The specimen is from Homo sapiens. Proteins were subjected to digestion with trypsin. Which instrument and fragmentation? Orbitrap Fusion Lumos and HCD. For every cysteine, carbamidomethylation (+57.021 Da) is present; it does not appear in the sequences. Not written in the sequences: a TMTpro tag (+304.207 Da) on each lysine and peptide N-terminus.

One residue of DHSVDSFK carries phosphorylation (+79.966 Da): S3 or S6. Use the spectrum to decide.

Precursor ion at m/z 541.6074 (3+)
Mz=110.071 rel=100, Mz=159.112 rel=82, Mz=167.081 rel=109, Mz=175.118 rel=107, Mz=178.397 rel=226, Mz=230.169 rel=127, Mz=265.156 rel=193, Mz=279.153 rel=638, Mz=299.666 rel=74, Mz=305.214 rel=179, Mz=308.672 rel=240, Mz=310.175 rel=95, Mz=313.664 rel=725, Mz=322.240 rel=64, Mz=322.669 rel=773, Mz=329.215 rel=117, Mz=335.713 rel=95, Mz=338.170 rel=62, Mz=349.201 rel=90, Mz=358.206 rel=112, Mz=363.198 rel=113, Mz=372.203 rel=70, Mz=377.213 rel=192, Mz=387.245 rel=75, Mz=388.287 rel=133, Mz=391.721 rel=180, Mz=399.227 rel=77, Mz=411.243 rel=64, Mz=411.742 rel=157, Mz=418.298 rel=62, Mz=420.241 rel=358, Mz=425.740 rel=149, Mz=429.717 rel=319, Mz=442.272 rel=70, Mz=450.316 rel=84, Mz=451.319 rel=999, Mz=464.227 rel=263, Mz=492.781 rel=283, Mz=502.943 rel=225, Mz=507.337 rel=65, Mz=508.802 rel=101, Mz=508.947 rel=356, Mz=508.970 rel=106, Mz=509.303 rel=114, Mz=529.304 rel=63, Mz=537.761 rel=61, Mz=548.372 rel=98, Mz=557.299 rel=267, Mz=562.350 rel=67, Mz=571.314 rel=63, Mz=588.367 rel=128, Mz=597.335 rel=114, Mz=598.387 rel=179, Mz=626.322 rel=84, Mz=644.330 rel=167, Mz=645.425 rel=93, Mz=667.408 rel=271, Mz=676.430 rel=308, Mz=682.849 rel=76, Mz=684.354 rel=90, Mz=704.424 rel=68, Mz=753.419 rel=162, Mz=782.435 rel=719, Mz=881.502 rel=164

b(3)++ at 322.669, b(5)++ at 429.717 and b(3) at 644.330 can be matched with the modification on S6, but not with it on S3. The answer is S6, corresponding to DHSVDS(+79.97)FK.

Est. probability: 99%
Fragment annotation: {"imm(H)": 110.07, "b(2)++": 279.15, "whole tag": 305.21, "b(3)-H2O++": 313.66, "b(3)++": 322.67, "b(4)-H2O++": 363.20, "b(4)++": 372.20, "y(4)-H3PO4++": 391.72, "b(1)": 420.24, "b(5)++": 429.72, "y(1)": 451.32, "b(6)-H3PO4++": 464.23, "p-H3PO4+++": 508.95, "a(2)": 529.30, "b(7)-H3PO4++": 537.76, "b(2)": 557.30, "y(2)": 598.39, "b(3)-H2O": 626.32, "b(3)": 644.33, "y(3)-H3PO4": 667.41, "y(4)-H3PO4": 782.44, "y(5)-H3PO4": 881.50}